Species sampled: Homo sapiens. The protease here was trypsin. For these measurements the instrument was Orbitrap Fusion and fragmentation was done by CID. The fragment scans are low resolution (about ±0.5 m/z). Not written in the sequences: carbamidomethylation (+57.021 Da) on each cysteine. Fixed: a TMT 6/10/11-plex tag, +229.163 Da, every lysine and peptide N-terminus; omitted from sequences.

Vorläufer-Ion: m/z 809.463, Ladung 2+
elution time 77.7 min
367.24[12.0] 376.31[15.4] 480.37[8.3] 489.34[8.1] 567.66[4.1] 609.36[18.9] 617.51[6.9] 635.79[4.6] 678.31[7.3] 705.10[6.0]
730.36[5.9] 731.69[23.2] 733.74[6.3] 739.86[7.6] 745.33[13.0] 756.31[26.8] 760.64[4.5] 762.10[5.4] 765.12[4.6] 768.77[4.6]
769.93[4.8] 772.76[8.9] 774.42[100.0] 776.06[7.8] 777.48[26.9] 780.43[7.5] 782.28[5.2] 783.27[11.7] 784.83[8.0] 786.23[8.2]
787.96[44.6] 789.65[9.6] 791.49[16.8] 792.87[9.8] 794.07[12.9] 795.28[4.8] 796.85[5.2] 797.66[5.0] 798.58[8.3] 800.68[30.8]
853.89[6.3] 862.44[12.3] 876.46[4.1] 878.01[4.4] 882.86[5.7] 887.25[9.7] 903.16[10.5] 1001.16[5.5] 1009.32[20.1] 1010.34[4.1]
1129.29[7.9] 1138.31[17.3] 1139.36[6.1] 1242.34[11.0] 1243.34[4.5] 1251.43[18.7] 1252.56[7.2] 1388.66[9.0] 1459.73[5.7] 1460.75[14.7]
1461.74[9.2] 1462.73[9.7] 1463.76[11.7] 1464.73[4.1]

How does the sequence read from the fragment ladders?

A neutral mass of 1616.911 Da follows from the precursor at m/z 809.463 with charge 2+.

y series from the C-terminal end, starting value H2O + H+ (19.018):
y1 376.31: +357.29 = K(+229.16)
y2 489.34: +113.03 = L/I
y? 862.44: +373.10 = a gap, left open
y? 1009.32: +146.88 = F
y? 1138.31: +128.99 = E
y? 1251.43: +113.12 = L/I
Intact peptide (MH+) less the final y ion: 366.49 = H with the terminal +229.16

b-ion series, N-terminus onward, starting at 1.007 (a proton):
b1 367.24: +366.23 = H with the terminal +229.16
b2 480.37: +113.13 = L/I
b3 609.36: +128.99 = E
b4 756.31: +146.95 = F
b5 887.25: +130.94 = M
b7 1129.29: +242.04 = possibly E + L/I, or N + Q
b8 1242.34: +113.05 = L/I
Delta (MH+ - H2O - last b): 357.57 = K(+229.16)

These singly charged ions give only part of the sequence: HLEFM<242.04>LK. Leu and Ile weigh the same, so both are written L.

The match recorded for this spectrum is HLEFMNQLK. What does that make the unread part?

The gap of 242.04 is NQ, calculated 242.102.
Peptide mass: 1616.911 Da (calculated).

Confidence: 0.99
Matched peaks: 367.24 b1; 376.31 y1; 480.37 b2; 489.34 y2; 609.36 b3; 756.31 b4; 800.68 p-H2O++; 862.44 y5; 887.25 b5; 1009.32 y6; 1010.34 y6 isotope; 1129.29 b7; 1138.31 y7; 1139.36 y7 isotope; 1242.34 b8; 1243.34 b8 isotope; 1251.43 y8; 1252.56 y8 isotope